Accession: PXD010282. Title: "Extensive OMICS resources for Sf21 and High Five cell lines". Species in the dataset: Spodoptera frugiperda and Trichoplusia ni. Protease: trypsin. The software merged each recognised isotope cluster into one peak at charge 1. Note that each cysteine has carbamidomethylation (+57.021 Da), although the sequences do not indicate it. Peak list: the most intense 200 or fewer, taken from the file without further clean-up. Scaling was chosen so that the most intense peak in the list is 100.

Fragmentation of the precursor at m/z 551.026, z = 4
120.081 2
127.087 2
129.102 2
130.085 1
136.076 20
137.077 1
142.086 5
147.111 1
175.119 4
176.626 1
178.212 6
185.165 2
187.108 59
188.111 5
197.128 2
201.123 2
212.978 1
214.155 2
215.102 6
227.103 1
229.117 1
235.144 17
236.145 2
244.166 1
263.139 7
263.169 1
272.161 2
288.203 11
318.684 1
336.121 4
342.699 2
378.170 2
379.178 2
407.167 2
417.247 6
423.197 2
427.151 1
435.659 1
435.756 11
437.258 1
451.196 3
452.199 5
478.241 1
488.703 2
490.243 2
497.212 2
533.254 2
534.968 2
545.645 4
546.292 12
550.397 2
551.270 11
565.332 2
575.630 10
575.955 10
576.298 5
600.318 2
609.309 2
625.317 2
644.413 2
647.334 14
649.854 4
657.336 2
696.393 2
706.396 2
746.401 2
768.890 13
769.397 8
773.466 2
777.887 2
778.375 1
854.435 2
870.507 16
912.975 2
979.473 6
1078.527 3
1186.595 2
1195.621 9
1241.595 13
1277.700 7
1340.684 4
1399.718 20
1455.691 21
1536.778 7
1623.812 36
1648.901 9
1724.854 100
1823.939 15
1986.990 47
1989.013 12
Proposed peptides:
  DVYVTSHGRPEVDVTEELR [99%]
Modified residues: none
Elemental formula: C94H149N27O34
Share of listed intensity explained: 71%
Bond coverage: 15 of 18
Order taken from the database: D1-V2, G8-R9, P10-E11
Assignments: Y immonium 136.076, Y immonium M+1 137.077, y1 175.119, a2 187.108, a2 M+1 188.111, int VT 201.123, b2 215.102, int PE 227.103, int EV 229.117, int VY-CO 235.144, int VY-CO M+1 236.145, int VY 263.139, y2 288.203, b3 378.170, y3 417.247, y4 546.292, y15^3 575.630, y5 647.334, y6 746.401, y13^2 768.890, y13^2 M+1 769.397, b14^2 777.887, y15-NH3^2 854.435, y10 1186.595, b11 1241.595, b12 1340.684, y12 1399.718, b13 1455.691, y13 1536.778, y14 1623.812, y15 1724.854, y16 1823.939, y17 1986.990